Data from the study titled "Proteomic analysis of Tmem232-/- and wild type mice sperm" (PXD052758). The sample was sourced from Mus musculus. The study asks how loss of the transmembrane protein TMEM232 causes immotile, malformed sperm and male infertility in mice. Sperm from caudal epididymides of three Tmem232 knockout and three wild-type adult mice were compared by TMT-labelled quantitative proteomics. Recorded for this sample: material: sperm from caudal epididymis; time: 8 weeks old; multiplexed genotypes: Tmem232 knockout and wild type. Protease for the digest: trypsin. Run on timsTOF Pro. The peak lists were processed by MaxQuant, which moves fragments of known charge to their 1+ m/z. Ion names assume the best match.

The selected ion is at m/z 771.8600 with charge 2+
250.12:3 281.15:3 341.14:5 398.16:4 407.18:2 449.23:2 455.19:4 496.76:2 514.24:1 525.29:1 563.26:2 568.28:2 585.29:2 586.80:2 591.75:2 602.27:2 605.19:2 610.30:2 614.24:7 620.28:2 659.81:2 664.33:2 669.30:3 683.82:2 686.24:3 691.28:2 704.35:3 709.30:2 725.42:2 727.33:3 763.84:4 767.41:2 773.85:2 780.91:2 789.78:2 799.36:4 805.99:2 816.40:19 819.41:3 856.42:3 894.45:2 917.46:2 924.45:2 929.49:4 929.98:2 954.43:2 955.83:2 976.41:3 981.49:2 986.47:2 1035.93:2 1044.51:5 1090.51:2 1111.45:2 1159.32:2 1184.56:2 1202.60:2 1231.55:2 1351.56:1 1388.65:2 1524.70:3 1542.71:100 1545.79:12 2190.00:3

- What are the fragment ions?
  563.26: y(4), 620.28: y(5), 816.40: y(7), 929.49: y(8), 1044.51: y(9), 1202.60: y(11), 1388.65: y(13), 341.14: b(4), 398.16: b(5), 614.24: b(7), 727.33: b(8), 602.27: y(5)-18, 799.36: y(7)-17, 1184.56: y(11)-18, 1542.71: precursor

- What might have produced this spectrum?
  PGGEGTDLPVGDWSR - near certain, 99%

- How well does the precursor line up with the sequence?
  A theoretical m/z of 771.8628 puts the error at -3.6 ppm.

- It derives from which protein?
  Laminin subunit alpha-3 (Lama3, Q61789), residues 1951 to 1965.